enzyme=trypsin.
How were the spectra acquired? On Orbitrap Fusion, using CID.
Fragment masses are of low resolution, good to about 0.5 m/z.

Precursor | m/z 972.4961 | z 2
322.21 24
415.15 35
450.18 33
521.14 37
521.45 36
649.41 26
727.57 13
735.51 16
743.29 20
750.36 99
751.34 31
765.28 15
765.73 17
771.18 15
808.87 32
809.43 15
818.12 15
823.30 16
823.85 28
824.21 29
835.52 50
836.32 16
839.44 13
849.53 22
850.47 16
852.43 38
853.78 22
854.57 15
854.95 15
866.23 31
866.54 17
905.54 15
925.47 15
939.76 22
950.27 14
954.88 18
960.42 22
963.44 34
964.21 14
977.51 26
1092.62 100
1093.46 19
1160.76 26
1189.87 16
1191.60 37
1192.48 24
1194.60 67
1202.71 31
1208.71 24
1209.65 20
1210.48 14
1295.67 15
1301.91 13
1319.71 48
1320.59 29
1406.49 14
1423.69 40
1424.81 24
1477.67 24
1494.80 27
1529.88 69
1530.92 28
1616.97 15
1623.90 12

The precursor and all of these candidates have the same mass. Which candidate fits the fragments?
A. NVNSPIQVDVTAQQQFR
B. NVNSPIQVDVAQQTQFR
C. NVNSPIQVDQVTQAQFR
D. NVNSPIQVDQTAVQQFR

C = NVNSPIQVDQVTQAQFR.

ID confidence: almost certain
Fragment ions: {"322.21": "y2", "415.15": "b4", "450.18": "y3", "521.14": "y4", "649.41": "y5", "735.51": "b7-H2O", "750.36": "y6", "751.34": "y6 M+1", "808.87": "y14(2+)", "849.53": "y7", "852.43": "b8", "866.23": "y15(2+)", "963.44": "precursor-H2O(2+)", "977.51": "y8", "1092.62": "y9", "1093.46": "y9 M+1", "1191.60": "y10", "1192.48": "y10 M+1", "1194.60": "b11", "1295.67": "b12", "1319.71": "y11", "1320.59": "y11 M+1", "1423.69": "b13", "1424.81": "b13 M+1", "1477.67": "b14-NH3", "1494.80": "b14", "1529.88": "y13", "1530.92": "y13 M+1", "1616.97": "y14"}